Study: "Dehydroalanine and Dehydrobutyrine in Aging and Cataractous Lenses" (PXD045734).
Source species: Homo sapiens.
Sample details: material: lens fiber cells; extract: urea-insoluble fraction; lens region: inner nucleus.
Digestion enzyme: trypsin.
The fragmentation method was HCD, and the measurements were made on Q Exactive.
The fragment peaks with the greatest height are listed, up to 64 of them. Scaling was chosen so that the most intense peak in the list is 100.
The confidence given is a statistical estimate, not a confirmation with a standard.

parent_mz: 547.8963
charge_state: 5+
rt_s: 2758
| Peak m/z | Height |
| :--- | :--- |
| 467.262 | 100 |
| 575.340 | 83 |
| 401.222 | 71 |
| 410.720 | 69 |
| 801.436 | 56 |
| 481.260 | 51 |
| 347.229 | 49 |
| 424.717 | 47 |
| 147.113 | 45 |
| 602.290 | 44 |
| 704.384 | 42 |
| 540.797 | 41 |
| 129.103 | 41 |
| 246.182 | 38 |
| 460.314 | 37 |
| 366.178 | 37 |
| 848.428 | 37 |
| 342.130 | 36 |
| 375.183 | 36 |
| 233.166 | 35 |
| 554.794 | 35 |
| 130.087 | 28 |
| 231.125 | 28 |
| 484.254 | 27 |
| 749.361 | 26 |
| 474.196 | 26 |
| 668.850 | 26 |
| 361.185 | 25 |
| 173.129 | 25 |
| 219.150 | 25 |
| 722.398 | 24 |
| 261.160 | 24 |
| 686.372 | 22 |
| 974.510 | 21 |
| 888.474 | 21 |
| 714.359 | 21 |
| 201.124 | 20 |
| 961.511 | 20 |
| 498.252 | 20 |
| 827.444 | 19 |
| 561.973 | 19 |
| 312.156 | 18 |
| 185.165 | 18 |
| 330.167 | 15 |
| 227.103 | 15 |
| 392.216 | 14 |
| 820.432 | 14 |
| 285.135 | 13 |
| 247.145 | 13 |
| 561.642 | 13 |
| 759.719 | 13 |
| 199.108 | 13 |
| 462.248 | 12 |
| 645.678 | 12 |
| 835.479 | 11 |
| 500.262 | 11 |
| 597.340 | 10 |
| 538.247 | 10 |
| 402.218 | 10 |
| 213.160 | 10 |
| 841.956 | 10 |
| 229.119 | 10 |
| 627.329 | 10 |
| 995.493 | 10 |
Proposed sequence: SDRDKFVIFLDVKHFSPEDLTVK - near certain
Precursor mass error: +4.4 ppm
Share of listed intensity explained: 77%
Bond coverage: 15 of 22
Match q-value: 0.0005
Source protein: Alpha-crystallin A chain (CRYAA, P02489)
Protein positions: 66-88
Observed mass: 2734.445 Da
Fragment matches: 129.103 [y1-H2O], 130.087 [y1-NH3], 147.113 [y1], 173.129 [TV-CO internal], 185.165 [VI-CO internal], 199.108 [PE-CO internal], 201.124 [TV internal], 213.160 [VI internal], 219.150 [FV-CO internal], 227.103 [PE internal], 229.119 [LD internal], 233.166 [IF-CO internal], 246.182 [y2], 247.145 [FV internal], 261.160 [IF internal], 285.135 [HF internal], 312.156 [DLT-H2O internal], 330.167 [DLT internal], 342.130 [PED internal], 347.229 [y3], 366.178 [b6-H2O++], 375.183 [b6++], 392.216 [y7-H2O++], 401.222 [y7++], 424.717 [b7++], 460.314 [y4], 467.262 [y12+++], 474.196 [b4], 481.260 [b8++], 500.262 [KHFS internal], 554.794 [b9++], 575.340 [y5], 602.290 [b5], 645.678 [b16+++], 668.850 [b11++], 686.372 [y6-H2O], 704.384 [y6], 749.361 [b6], 801.436 [y7], 820.432 [a7], 841.956 [b14-H2O++], 848.428 [b7], 888.474 [y8], 961.511 [b8]